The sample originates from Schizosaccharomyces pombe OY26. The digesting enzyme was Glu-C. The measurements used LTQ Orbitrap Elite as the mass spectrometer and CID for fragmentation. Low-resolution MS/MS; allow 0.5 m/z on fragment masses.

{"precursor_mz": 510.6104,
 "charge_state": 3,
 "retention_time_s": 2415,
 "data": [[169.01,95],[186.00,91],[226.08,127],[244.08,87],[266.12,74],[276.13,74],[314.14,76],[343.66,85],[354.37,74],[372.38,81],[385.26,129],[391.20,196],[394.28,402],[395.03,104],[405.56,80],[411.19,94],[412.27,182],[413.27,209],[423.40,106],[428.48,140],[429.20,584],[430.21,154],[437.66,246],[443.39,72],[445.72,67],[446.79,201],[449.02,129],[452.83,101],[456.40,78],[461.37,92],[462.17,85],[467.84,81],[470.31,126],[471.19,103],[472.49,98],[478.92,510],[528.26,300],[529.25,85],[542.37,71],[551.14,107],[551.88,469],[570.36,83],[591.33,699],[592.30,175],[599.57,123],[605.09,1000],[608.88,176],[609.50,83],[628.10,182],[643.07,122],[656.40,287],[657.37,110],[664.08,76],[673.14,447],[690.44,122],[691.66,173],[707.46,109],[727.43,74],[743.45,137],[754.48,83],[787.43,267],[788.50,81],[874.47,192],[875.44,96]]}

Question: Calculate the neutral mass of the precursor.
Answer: Take the m/z, subtract 1.00728, multiply what remains by 3, and you get 1528.809 Da.

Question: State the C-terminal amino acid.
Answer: Glutamate (E)

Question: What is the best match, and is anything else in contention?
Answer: GQKDVKSPVTVDKE
Probability correct: 99%

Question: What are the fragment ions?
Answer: y5 591.33; b4 429.20; y12^2 673.14; y7^2 394.28; b5 528.26; b6 656.40; y7 787.43; y8^2 437.66; y3 391.20; y8 874.47; b12^2 628.10; y11^2 608.88; y5 13C 592.30; b4 13C 430.21; b7 743.45; b9^2 470.31; y6 690.44; b6 13C 657.37; y8 13C 875.44; b4-18 411.19; b5 13C 529.25; b11^2 570.36; b7^2 372.38; y7 13C 788.50; b3 314.14; y12-18^2 664.08; y2 276.13; y10-18^2 542.37

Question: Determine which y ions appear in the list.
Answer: y2, y3, y5, y6, y7, y8, y11 and y12.